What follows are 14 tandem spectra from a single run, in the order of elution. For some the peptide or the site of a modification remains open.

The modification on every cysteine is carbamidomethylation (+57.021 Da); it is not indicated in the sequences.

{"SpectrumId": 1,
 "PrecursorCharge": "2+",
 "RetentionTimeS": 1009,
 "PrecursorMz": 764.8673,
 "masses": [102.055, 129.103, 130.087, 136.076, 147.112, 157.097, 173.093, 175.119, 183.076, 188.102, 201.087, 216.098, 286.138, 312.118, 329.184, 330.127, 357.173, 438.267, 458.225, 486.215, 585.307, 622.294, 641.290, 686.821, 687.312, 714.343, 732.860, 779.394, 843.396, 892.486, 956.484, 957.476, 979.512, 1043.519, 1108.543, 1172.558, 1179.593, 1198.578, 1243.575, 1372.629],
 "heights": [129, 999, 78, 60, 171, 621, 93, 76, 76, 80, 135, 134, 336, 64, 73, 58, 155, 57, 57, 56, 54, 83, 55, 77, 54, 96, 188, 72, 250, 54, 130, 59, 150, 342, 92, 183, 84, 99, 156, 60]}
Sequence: GVEAESIEEM(ox)YKK
Estimated probability: 99%
Assigned peaks: a2 = 129.103; b2 = 157.097; y8 = 1043.519; b3 = 286.138; y6 = 843.396; precursor-CH4SO 2+ = 732.860; y9 = 1172.558; y1 = 147.112; y10 = 1243.575; b4 = 357.173; y8-CH4SO = 979.512; int(EA) = 201.087; y7 = 956.484; imm E = 102.055; y5 = 714.343; int(EA-CO) = 173.093; y9-CH4SO = 1108.543; y10-CH4SO = 1179.593; y10 2+ = 622.294; y1-NH3 = 130.087; y11 2+ = 686.821; int(EA-H2O) = 183.076; a4 = 329.184; y6-CH4SO = 779.394; int(EAE-H2O) = 312.118; imm Y = 136.076; y11 = 1372.629; int(EAE) = 330.127; y3 = 438.267; a5 = 458.225; b5 = 486.215; y4 = 585.307

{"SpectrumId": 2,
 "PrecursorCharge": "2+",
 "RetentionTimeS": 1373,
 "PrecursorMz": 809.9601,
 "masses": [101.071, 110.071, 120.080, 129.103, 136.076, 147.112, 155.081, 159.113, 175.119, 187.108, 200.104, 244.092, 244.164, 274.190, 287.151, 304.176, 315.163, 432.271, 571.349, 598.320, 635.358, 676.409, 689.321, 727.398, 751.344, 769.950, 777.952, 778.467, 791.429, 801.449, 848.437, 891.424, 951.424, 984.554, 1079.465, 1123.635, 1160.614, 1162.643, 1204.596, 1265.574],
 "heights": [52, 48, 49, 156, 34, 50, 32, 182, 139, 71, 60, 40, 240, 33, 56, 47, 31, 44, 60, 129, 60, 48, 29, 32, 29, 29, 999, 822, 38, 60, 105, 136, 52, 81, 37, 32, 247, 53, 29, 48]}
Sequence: FRKPVIAGDTLVM(ox)R
Estimated probability: 90%
Assigned peaks: y1 = 175.119; b9 = 984.554; y5 = 635.358; precursor-NH3 2+ = 801.449; b2-NH3 = 287.151; imm F = 120.080; b2 = 304.176; b3 = 432.271

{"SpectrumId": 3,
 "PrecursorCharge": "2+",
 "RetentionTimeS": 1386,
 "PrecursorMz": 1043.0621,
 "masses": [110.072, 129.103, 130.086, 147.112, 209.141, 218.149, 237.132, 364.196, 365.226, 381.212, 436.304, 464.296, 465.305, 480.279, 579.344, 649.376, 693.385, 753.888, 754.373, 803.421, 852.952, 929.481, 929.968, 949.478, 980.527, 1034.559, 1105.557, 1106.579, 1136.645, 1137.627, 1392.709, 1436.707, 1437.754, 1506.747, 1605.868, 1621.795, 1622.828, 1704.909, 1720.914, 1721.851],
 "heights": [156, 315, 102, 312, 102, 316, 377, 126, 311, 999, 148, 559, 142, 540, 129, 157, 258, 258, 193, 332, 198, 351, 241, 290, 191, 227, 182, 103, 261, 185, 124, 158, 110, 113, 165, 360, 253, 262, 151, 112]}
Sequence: KVHVGQGQDGVSSINVVYAK
Estimated probability: 99%
Assigned peaks: y3 = 381.212; b4 = 464.296; y4 = 480.279; int(VH) = 237.132; y16 = 1621.795; y18 2+ = 929.481; b16 2+ = 803.421; y2 = 218.149; y1-H2O = 129.103; y1 = 147.112; b3 = 365.226; b9 = 949.478; b17 = 1704.909; y11 = 1136.645; y6 = 693.385; b15 2+ = 753.888; precursor-NH3 2+ = 1034.559; b17 2+ = 852.952; y9 = 980.527; b11 = 1105.557; b6 = 649.376; imm H = 110.072; y17 = 1720.914; a4 = 436.304; y5 = 579.344; b14 = 1392.709; b15 = 1506.747; y1-NH3 = 130.086

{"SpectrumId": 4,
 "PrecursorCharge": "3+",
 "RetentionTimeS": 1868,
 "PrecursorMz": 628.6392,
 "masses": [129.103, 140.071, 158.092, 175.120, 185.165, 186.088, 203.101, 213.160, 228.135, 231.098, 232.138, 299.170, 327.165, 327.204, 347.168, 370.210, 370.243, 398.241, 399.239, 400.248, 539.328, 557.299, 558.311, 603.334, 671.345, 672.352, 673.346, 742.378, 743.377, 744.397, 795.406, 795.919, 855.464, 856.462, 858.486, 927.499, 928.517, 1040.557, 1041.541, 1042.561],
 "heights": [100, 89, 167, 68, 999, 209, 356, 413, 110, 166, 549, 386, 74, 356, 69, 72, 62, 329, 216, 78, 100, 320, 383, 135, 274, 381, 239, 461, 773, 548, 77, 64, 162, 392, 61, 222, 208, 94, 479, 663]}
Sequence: TEGSM(ox)DAANLFKPM(ox)LAR
Estimated probability: 60%
Assigned peaks: a2 = 203.101; y12-NH3 2+ = 673.346; y1-NH3 = 158.092; b2 = 231.098; y5 = 603.334; y5-CH4SO = 539.328; y1 = 175.120

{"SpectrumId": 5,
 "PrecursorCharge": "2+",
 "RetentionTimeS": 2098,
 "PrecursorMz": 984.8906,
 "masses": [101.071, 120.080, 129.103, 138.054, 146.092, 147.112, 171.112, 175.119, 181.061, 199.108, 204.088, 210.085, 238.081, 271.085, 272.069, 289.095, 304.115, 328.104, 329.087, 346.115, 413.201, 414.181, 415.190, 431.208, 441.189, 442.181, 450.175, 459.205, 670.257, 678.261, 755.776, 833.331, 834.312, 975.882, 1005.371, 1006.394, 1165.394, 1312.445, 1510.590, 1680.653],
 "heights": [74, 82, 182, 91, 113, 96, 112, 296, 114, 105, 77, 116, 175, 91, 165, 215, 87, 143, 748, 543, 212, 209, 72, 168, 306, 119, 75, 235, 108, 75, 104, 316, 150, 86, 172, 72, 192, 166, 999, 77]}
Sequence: QCGLPTFCGDYGYCDR
Estimated probability: 99%
Assigned peaks: y12 = 1510.590; b3-NH3 = 329.087; b3 = 346.115; y6 = 833.331; b4-H2O = 441.189; y1 = 175.119; b4 = 459.205; b2 = 289.095; y9 = 1165.394; y8 = 1005.371; a4 = 431.208; b2-NH3 = 272.069; b3-H2O = 328.104; b4-NH3 = 442.181; int(GL) = 171.112; y5 = 670.257; int(PT) = 199.108; y12 2+ = 755.776; b2-H2O = 271.085; precursor-H2O 2+ = 975.882; imm F = 120.080; y14 = 1680.653; y3 = 450.175; a1 = 101.071

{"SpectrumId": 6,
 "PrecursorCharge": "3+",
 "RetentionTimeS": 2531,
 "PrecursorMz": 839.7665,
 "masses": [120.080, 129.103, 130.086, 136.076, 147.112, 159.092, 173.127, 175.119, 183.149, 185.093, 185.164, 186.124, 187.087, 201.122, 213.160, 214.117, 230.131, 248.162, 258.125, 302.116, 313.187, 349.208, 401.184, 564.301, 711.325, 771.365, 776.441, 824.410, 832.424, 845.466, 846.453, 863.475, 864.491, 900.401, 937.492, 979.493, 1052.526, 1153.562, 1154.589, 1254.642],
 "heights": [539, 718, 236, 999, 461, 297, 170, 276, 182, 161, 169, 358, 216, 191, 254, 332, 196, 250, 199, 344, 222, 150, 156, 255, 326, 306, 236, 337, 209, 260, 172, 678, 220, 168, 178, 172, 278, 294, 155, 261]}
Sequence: NVVVHNLSPGM(ox)VTTDLLM(ox)SGATTK
Estimated probability: 99%
Assigned peaks: y1-H2O = 129.103; b8 = 863.475; y1 = 147.112; a2 = 186.124; int(PGM(ox)) = 302.116; y8 = 824.410; b2 = 214.117; y7 = 711.325; y11 = 1153.562; y10 = 1052.526; y12 = 1254.642; b8-H2O = 845.466; y6 = 564.301; y2 = 248.162; b7 = 776.441; y1-NH3 = 130.086; b3 = 313.187; y5-H2O 2+ = 230.131; int(LS) = 201.122; y9 = 937.492; b8-NH3 = 846.453; int(LS-CO) = 173.127; int(SP) = 185.093; int(PGM(ox)V) = 401.184; y3 = 349.208

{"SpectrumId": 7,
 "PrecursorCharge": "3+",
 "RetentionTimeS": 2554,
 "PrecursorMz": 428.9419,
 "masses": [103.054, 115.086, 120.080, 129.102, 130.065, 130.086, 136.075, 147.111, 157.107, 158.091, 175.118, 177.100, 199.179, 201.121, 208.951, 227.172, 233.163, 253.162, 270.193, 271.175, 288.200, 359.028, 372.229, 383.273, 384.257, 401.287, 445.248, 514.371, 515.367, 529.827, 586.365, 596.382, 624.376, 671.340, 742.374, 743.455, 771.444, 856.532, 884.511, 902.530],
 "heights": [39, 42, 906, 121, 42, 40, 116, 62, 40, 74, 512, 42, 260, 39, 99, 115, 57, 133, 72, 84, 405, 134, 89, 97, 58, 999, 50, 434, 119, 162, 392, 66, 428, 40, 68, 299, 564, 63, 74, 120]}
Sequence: ILRPSGFILIR
Estimated probability: 50%
Alternatives: ILRPSGFIIIR, 50%
These differ only by I and L, which have the same mass.
Assigned peaks for the leading candidate: y3 = 401.287; imm F = 120.080; b7 = 771.444; y1 = 175.118; y4 = 514.371; b6 = 624.376; y2 = 288.200; y10 2+ = 586.365; a7 = 743.455; a2 = 199.179; y9 2+ = 529.827; y8 = 902.530; b2 = 227.172; b3 = 383.273; y2-NH3 = 271.175; y1-NH3 = 158.091; b8 = 884.511; a6 = 596.382; a8 = 856.532; y3-NH3 = 384.257; y1-H2O = 157.107

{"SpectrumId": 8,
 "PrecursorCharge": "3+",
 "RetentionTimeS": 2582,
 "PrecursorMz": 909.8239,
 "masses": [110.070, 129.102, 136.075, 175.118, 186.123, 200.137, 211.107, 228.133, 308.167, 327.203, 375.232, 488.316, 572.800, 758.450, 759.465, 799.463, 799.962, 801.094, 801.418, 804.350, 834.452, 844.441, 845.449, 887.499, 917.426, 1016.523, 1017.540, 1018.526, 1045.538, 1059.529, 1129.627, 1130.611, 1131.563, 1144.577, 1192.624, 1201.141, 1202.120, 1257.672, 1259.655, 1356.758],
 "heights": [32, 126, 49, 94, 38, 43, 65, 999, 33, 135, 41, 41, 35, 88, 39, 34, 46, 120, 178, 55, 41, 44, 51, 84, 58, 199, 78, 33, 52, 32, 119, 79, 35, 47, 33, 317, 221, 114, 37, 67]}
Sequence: INVPGYNKEDIKVQIEEGNVLSIR
Estimated probability: 99%
Assigned peaks: b2 = 228.133; y21 2+ = 1201.141; y9 = 1016.523; b3 = 327.203; y21 3+ = 801.094; y10 = 1129.627; y11 = 1257.672; y1 = 175.118; y7 = 758.450; y8 = 887.499; y12 = 1356.758; b2-NH3 = 211.107; imm Y = 136.075; y14 2+ iso1 = 799.962; a2 = 200.137; y4 = 488.316; y3 = 375.232; y14 2+ = 799.463; y21-NH3 2+ = 1192.624

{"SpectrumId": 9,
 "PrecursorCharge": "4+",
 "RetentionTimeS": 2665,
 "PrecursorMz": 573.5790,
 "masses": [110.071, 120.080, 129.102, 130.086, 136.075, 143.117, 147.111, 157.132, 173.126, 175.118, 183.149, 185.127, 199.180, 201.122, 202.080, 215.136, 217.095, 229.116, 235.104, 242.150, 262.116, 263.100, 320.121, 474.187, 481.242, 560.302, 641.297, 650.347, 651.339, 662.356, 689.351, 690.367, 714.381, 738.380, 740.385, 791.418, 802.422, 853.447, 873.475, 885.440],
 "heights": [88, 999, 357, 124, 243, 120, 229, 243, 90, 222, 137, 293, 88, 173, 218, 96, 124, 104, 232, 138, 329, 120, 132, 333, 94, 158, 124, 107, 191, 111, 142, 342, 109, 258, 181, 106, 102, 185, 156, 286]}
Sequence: IGKQPIAVPSNVTIALEGQDLK
Estimated probability: 60%
Assigned peaks: y1-H2O = 129.102; y1 = 147.111; y5 = 560.302; y8 = 873.475; y6 = 689.351; y1-NH3 = 130.086; a2 = 143.117; y7 = 802.422

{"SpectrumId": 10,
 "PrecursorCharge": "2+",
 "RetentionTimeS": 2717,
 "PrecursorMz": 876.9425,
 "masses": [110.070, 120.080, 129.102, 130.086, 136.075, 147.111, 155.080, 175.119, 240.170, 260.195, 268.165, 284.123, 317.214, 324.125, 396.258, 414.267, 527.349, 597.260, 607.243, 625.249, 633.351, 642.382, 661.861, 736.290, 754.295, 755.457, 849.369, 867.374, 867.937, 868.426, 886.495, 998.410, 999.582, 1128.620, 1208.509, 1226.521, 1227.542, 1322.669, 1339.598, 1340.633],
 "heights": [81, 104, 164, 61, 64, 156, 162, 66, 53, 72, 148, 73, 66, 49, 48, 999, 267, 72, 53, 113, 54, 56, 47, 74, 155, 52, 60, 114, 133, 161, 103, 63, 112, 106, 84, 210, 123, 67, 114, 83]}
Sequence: ETAEGHEIMLDIPGLK
Estimated probability: 99%
Assigned peaks: y4 = 414.267; y5 = 527.349; b11 = 1226.521; y1-H2O = 129.102; int(PG) = 155.080; precursor-NH3 2+ = 868.426; y1 = 147.111; b7 = 754.295; int(IPG) = 268.165; precursor-H2O 2+ = 867.937; b8 = 867.374; b12 = 1339.598; b6 = 625.249; y9 = 999.582; y10 = 1128.620; y8 = 886.495; b11-H2O = 1208.509; imm H = 110.070; b7-H2O = 736.290; b3-H2O = 284.123; y2 = 260.195; a6 = 597.260; y3 = 317.214; b9 = 998.410; y1-NH3 = 130.086; b8-H2O = 849.369; y6 = 642.382; y11 2+ = 633.351; b6-H2O = 607.243; y7 = 755.457; int(EGH) = 324.125; y4-H2O = 396.258; y12 2+ = 661.861

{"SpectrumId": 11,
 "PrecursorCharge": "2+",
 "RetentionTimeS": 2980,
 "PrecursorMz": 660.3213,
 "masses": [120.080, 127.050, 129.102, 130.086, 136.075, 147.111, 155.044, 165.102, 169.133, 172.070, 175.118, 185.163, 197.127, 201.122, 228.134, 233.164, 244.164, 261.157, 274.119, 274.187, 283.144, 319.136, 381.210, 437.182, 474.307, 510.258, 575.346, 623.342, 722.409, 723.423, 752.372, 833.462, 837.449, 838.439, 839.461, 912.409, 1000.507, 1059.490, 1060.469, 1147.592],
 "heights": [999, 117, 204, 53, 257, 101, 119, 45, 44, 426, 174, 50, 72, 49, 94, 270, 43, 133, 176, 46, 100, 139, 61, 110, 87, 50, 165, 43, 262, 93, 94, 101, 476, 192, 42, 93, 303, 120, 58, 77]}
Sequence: LFFCEIEFSK
Estimated probability: 99%
Assigned peaks: imm F = 120.080; a2 = 233.164; y1-H2O = 129.102; b2 = 261.157; y8 = 1059.490; y1 = 147.111; y6 = 752.372; y7 = 912.409; y3 = 381.210; y1-NH3 = 130.086; y4 = 510.258; y5 = 623.342

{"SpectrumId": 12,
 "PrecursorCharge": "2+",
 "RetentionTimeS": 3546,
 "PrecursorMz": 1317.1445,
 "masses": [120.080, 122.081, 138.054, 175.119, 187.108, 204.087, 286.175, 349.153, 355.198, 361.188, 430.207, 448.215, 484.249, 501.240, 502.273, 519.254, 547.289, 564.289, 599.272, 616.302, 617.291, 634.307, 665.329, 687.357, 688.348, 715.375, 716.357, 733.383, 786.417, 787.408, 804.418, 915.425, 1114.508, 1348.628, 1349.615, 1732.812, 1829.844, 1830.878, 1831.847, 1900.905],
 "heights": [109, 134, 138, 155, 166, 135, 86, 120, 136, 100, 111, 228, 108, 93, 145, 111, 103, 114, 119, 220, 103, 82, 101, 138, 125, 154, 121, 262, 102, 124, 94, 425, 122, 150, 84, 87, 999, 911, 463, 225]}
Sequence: SVVSFNVAPPTWSFGQTYTGGQFR
Estimated probability: 90%
Assigned peaks: y16 = 1829.844; y16 2+ = 915.425; b7 = 733.383; int(VSFN) = 448.215; y17 = 1900.905; b6-H2O = 616.302; b2 = 187.108; y1 = 175.119; b7-H2O = 715.375; y12 = 1348.628; b5-H2O = 502.273; b4-H2O = 355.198; b8-NH3 = 787.408; y10 = 1114.508; b7-NH3 = 716.357; y5 = 564.289; imm F = 120.080; b6-NH3 = 617.291; b8-H2O = 786.417; y6 = 665.329; b8 = 804.418; y15 = 1732.812; b3 = 286.175; b6 = 634.307

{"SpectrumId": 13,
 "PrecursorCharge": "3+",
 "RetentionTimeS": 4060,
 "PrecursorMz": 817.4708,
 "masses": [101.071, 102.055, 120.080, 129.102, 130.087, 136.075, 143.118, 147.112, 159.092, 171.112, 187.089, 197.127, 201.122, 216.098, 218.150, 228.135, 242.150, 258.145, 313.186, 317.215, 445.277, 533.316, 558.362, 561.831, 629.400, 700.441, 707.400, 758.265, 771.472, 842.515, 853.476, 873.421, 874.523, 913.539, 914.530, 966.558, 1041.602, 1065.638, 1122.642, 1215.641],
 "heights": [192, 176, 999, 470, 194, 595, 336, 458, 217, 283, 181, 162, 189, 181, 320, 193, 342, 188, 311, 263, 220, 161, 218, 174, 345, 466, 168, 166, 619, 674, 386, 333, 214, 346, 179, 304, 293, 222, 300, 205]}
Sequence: QLALQEGLLVGISSGAAAAAAIQVAK
Estimated probability: 99%
Assigned peaks: y9 = 842.515; y8 = 771.472; y1-H2O = 129.102; y7 = 700.441; y1 = 147.112; b8 = 853.476; y10 = 913.539; y6 = 629.400; b2 = 242.150; int(GL-CO) = 143.118; y2 = 218.150; b3 = 313.186; b9 = 966.558; b11 = 1122.642; y12 = 1041.602; int(GL) = 171.112; y3 = 317.215; b10 = 1065.638; y4 = 445.277; y5 = 558.362; y1-NH3 = 130.087; int(QV) = 228.135; a1 = 101.071; y2-NH3 = 201.122; int(GIS) = 258.145; int(SGA) = 216.098; imm E = 102.055

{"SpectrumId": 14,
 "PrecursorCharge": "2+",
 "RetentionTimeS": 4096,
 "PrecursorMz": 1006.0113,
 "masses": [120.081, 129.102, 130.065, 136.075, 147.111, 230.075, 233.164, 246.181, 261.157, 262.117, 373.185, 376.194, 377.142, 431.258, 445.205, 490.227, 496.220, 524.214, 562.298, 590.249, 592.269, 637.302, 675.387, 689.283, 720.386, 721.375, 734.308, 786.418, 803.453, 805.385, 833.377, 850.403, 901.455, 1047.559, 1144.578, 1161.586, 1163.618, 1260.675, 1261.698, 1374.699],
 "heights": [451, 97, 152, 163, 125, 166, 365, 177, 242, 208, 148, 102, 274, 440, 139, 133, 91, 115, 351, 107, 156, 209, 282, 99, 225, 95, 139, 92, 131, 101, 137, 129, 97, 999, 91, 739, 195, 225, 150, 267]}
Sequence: IFDNFNVNPFQLMGQVK
Estimated probability: 99%
Assigned peaks: y9 = 1047.559; y10 = 1161.586; imm F = 120.081; y4 = 431.258; a2 = 233.164; y5 = 562.298; y6 = 675.387; int(FDN) = 377.142; y12 = 1374.699; b2 = 261.157; y11 = 1260.675; b5 = 637.302; int(NF) = 262.117; y2 = 246.181; int(DN) = 230.075; int(PFQ) = 373.185; b6-NH3 = 734.308; b7-NH3 = 833.377; b4 = 490.227; y7 = 803.453; b7 = 850.403; y1 = 147.111; int(FDNF) = 524.214; b3 = 376.194; y1-H2O = 129.102; y7-NH3 = 786.418; y10-NH3 = 1144.578

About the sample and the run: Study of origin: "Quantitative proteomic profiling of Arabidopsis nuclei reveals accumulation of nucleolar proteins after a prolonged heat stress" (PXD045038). The sample was obtained from Arabidopsis thaliana. The study asks how heat stress changes the nuclear proteome of Arabidopsis seedlings. Nuclei were isolated from 15-day-old Col-0 seedlings at 22 °C, after 37 °C for 4 h or 24 h, and after 24 h recovery at 22 °C, with three biological replicates each, and analysed by label-free quantification. Sample conditions: strain: Col-0; material: seedling nuclei; time: 15-day-old seedlings; medium: MS medium with 1% sucrose; extract: nuclear protein extract. Protease: trypsin. The mass spectrometer was Q Exactive Plus.